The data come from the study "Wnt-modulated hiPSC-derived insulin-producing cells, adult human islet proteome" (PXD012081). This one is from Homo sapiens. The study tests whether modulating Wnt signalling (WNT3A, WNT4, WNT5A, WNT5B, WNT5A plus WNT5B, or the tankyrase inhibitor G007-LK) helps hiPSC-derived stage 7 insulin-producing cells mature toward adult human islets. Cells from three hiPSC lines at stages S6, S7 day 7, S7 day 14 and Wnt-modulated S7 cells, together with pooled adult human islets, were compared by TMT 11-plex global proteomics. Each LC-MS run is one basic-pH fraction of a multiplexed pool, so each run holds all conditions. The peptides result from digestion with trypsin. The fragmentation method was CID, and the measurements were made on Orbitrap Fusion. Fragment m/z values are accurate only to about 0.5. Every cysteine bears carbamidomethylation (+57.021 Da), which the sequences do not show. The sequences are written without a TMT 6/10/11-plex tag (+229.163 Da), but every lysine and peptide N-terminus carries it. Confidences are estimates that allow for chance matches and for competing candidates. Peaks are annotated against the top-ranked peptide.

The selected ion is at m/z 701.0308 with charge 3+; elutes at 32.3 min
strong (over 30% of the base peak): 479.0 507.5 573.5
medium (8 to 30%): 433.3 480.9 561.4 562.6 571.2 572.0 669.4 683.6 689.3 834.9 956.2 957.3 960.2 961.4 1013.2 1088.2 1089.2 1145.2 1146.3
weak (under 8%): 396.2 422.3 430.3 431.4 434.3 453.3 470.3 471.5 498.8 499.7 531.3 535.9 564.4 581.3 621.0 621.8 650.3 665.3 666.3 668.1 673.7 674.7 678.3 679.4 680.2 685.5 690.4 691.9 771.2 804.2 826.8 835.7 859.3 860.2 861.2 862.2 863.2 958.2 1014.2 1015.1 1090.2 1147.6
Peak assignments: 689.3 -> y4, 956.2 -> y7, 479.0 -> y7²⁺, 1013.2 -> y8, 507.5 -> y8²⁺, 571.2 -> y9²⁺, 804.2 -> b6, 861.2 -> b7, 960.2 -> b8, 480.9 -> b8²⁺, 1088.2 -> b9, 1145.2 -> b10, 573.5 -> b10²⁺, 834.9 -> b15²⁺, 863.2 -> b16²⁺, 690.4 -> y4 iso1, 862.2 -> b7 iso1, 957.3 -> y7 iso1, 1014.2 -> y8 iso1, 1089.2 -> b9 iso1, 1146.3 -> b10 iso1
Candidates, best first:
* GPM[Oxidation]GSEGVQGPP[Oxidation]GQQGK, 60%
* GP[Oxidation]MGSEGVQGPP[Oxidation]GQQGK, 15%
Observed mass: 2100.071 Da